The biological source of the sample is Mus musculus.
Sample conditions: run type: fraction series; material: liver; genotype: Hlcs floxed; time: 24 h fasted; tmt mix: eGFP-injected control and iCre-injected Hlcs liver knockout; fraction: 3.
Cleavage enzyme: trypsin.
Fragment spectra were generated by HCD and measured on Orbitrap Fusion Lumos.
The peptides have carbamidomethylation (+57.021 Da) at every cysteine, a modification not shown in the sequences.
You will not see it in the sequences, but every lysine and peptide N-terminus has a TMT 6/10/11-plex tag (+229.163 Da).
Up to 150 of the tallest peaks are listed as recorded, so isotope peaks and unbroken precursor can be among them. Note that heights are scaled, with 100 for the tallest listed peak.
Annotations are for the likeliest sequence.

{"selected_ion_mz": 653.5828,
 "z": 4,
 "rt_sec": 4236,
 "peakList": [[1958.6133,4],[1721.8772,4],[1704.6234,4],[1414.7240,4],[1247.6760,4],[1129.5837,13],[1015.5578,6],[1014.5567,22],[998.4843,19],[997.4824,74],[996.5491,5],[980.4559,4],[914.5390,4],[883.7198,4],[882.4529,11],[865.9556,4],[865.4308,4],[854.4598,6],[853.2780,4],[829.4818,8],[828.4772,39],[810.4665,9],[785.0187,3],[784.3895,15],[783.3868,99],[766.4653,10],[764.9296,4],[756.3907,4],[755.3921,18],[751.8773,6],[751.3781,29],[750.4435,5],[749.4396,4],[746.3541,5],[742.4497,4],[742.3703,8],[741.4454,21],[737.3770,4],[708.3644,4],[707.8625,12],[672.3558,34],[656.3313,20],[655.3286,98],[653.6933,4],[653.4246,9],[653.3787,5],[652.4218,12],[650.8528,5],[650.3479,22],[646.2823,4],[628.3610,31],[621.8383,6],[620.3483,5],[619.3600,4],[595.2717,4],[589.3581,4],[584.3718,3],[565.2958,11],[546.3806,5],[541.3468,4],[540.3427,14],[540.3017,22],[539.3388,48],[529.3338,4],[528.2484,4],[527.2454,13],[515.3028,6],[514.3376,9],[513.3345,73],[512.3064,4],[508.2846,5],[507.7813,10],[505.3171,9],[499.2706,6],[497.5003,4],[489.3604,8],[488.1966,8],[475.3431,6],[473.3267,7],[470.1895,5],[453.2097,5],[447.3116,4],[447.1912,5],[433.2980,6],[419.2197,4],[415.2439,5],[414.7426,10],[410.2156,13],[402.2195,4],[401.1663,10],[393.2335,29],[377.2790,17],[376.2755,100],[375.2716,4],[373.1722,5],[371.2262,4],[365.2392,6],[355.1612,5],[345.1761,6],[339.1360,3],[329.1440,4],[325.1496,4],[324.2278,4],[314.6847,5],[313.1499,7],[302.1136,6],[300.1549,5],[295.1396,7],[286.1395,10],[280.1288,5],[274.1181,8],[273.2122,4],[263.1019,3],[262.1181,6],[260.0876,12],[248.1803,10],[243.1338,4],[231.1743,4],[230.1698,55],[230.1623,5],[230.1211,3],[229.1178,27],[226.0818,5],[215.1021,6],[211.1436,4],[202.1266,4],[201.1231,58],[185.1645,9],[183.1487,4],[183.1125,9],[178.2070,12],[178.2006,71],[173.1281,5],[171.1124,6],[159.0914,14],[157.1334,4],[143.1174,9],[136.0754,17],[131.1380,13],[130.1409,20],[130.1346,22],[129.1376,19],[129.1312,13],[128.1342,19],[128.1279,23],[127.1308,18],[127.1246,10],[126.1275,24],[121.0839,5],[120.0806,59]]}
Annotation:
376.28  y1
513.33  y2
628.36  y3
314.68  y3 2+
741.45  y4
371.23  y4 2+
828.48  y5
414.74  y5 2+
1014.56  y6
507.78  y6 2+
1129.58  y7
565.30  y7 2+
621.84  y8 2+
650.35  y9 2+
1414.72  y10
707.86  y10 2+
751.38  y11 2+
865.43  y13 2+
393.23  b1
540.30  b2
655.33  b3
783.39  b4
882.45  b5
997.48  b6
810.47  y5-H2O
996.55  y6-H2O
499.27  y6-NH3 2+
742.37  y11-H2O 2+
980.46  b6-NH3
365.24  a1
512.31  a2
755.39  a4
854.46  a5
143.12  int GL-CO
171.11  int GL
173.13  int IS-CO
183.11  int IS-H2O
201.12  int IS
215.10  int VD
229.12  int DI
260.09  int SN[+0.9840]G
263.10  int FD
274.12  int WS
286.14  int N[+0.9840]GL
302.11  int DW
373.17  int ISN[+0.9840]G
401.17  int N[+0.9840]GLD
453.21  int SLDH
120.08  F immonium
136.08  Y immonium
159.09  W immonium
230.17  intact tag
126.13  reporter
127.12  reporter
127.13  reporter
128.13  reporter
128.13  reporter
129.13  reporter
129.14  reporter
130.13  reporter
130.14  reporter
131.14  reporter
121.08  F immonium 13C
202.13  int IS 13C
230.12  int DI 13C
231.17  intact tag 13C
377.28  y1 13C
415.24  y5 2+ 13C
508.28  y6 2+ 13C
514.34  y2 13C
650.85  y9 2+ 13C
656.33  b3 13C
708.36  y10 2+ 13C
742.45  y4 13C
751.88  y11 2+ 13C
756.39  a4 13C
784.39  b4 13C
829.48  y5 13C
998.48  b6 13C
1015.56  y6 13C
Shortlist:
1. YFDQVDISN[+0.9840]GLDWSLDHK, 99%
Molecular formula: C113[13C]8H177N25[15N]2O37; Theoretical neutral mass: 2610.3008 Da; Error: +0.5 ppm; Explained intensity: 74%; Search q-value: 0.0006